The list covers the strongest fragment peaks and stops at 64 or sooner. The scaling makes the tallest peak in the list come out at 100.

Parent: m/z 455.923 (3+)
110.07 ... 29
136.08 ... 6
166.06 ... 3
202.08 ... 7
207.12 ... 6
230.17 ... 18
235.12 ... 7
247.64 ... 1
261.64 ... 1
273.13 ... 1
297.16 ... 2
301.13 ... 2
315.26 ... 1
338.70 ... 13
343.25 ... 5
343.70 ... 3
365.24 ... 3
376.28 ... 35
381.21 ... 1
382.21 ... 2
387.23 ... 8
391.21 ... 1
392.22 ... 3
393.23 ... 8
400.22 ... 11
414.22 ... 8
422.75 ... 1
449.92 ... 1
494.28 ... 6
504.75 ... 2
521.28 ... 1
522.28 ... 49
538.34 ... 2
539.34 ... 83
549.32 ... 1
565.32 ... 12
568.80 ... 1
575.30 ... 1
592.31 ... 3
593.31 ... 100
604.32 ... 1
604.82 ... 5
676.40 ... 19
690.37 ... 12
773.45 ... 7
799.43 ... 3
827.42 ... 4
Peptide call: [TMT6plex]-YEAPHYK[TMT6plex]
Estimated probability: 0.99
Mods: a TMT 6/10/11-plex tag on the N-terminus and a TMT 6/10/11-plex tag on K7; Calculated monoisotopic mass: 1364.7494 Da; Cleavages seen: 6 of 6; Measured neutral mass: 1364.747 Da; Stretches of unproven order: none
Matched peaks: b(3) at 593.31, y(2) at 539.34, b(2) at 522.28, y(1) at 376.28, Imm-H at 110.07, y(3) at 676.40, whole tag at 230.17, y(3)²⁺ at 338.70, b(4) at 690.37, a(3) at 565.32, b(1) at 393.23, b(5)²⁺ at 414.22, y(4)²⁺ at 387.23, internal PH at 235.12, y(4) at 773.45, Imm-Y at 136.08, internal PH-CO at 207.12, a(2) at 494.28, b(5) at 827.42, a(1) at 365.24, a(5) at 799.43, internal HY at 301.13, prec-H2O³⁺ at 449.92, internal HY-CO at 273.13, y(5)²⁺ at 422.75, b(3)-H2O at 575.30

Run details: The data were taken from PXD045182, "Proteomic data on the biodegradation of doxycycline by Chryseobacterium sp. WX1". Source species: Chryseobacterium sp. P567. The sample: strain: WX1; material: cells; time: 24 h; medium: doxycycline degradation medium. Digestion of the proteins employed trypsin. The instrument was Orbitrap Exploris 480, and the fragmentation method was HCD.